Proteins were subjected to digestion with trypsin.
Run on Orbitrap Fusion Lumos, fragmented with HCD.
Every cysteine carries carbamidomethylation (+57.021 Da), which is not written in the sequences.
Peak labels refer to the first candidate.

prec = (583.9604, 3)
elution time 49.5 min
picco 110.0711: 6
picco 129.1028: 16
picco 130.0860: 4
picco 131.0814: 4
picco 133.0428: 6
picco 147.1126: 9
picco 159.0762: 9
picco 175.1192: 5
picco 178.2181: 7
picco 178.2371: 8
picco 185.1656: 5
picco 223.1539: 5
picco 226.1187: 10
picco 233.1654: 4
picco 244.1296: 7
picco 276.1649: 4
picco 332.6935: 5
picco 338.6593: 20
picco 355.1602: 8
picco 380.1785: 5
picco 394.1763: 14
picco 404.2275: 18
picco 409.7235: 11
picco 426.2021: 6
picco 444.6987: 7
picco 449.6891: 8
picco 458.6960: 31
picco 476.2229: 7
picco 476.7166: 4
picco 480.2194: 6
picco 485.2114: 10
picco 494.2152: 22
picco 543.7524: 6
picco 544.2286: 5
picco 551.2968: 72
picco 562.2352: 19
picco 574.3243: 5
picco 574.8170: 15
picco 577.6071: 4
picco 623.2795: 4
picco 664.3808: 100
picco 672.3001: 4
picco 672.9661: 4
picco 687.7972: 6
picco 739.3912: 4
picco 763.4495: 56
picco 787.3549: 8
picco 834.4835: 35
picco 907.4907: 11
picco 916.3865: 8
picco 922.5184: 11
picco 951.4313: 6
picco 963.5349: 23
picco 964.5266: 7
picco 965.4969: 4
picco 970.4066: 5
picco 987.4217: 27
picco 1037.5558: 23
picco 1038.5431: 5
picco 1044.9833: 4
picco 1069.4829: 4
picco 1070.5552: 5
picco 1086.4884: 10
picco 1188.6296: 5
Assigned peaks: y1 (175.12) | y2 (276.16) | y3 (404.23) | y4 (551.30) | y5 (664.38) | y5 2+ (332.69) | y6 (763.45) | y7 (834.48) | y8 (963.53) | y10 (1188.63) | b2 (159.08) | b5 (562.24) | b7 (787.35) | b7 2+ (394.18) | b8 (916.39) | b8 2+ (458.70) | b9 (987.42) | b9 2+ (494.22) | b10 (1086.49) | b10 2+ (543.75) | b5-H2O (544.23) | b8-H2O 2+ (449.69) | b9-NH3 (970.41) | b9-H2O 2+ (485.21) | b10-NH3 (1069.48) | a2 (131.08) | internal PQ (226.12) | internal DK (244.13) | internal PQE (355.16) | internal PQEA (426.20) | imm C(cam) (133.04)
Proposed sequence: TGDKCPQEAVIFQTR (firm, 99%)
Modified residues: only the fixed ones; Molecular formula: C74H120N22O25S; Calculated mass: 1748.8516 Da; Mass error: +4.5 ppm